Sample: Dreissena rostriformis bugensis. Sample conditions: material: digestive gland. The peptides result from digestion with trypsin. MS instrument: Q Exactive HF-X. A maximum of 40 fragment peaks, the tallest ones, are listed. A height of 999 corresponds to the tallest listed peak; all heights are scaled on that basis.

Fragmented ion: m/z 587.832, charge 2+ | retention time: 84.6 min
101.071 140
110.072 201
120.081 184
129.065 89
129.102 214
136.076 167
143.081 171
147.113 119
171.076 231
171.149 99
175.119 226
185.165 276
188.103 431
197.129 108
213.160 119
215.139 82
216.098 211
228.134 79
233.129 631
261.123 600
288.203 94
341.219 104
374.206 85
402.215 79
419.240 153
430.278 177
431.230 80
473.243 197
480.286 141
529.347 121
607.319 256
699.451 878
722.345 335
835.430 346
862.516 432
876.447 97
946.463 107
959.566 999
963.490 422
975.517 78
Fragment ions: y1 +R at 175.12 | y4 +VVG at 430.28 | y5 +V at 529.35 | y7 +IG at 699.45 | y8 +Y at 862.52 | y9 +P at 959.57 | y9++ at 480.29 | b2 +NT at 216.10 | a2 at 188.10 | PYI internal at 374.21 | PYIG internal at 431.23 | imm. Y at 136.08
Peptide matches:
  NTPYIGVVVGR - confident, 99%
Chemical formula: C53H87N15O15 | Theoretical neutral mass: 1173.6506 Da | From protein: Aldose 1-epimerase (DPMN_094063, A0A9D4R1H6) | Stretches of unproven order: N1-T2, I5-G6, V8-G10